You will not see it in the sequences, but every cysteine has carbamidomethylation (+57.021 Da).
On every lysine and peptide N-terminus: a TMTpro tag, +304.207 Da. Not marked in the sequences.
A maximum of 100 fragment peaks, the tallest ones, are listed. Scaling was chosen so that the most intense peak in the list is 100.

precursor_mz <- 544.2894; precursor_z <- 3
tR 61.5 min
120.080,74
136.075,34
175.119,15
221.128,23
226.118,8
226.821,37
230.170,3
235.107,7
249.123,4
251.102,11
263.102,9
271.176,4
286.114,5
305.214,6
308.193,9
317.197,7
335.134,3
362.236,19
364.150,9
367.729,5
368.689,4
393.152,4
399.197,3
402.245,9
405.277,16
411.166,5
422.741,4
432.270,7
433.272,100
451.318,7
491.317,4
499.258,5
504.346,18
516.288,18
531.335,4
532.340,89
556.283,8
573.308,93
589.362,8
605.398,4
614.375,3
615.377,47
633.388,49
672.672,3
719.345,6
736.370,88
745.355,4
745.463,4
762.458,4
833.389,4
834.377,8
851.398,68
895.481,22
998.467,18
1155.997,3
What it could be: {"GAVTFDYGNNLR": 0.99}
Modified residues: only the fixed ones
Calculated monoisotopic mass: 1629.8436 Da
Error: +1.7 ppm
Matched intensity: 86%
Protein match: Urocanate hydratase (hutU, Q6MJM2)
Position in protein: 314-325
Organism: Bdellovibrio bacteriovorus
Residues the ladder does not order: N10-L11
Fragment annotation: imm F at 120.080, imm Y at 136.075, y1 at 175.119, internal TF-CO at 221.128, internal FD-CO at 235.107, internal TF at 249.123, internal FD at 263.102, y2-NH3 at 271.176, internal GNN at 286.114, tag ion at 305.214, internal YGN at 335.134, b1 at 362.236, internal TFD at 364.150, y6++ at 368.689, internal GNNL at 399.197, y3 at 402.245, a2 at 405.277, b2 at 433.272, y4-NH3 at 499.258, a3 at 504.346, y4 at 516.288, b3 at 532.340, y5-NH3 at 556.283, y5 at 573.308, b4-H2O at 615.377, b4 at 633.388, y6-NH3 at 719.345, y6 at 736.370, y7-H2O at 833.389, y7-NH3 at 834.377, y7 at 851.398, b6 at 895.481, y8 at 998.467

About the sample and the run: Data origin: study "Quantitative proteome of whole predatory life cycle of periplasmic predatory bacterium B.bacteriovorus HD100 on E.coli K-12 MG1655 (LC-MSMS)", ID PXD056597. The sample is from Bdellovibrio bacteriovorus HD100. The digesting enzyme was trypsin. MS/MS acquired on Orbitrap Fusion Lumos.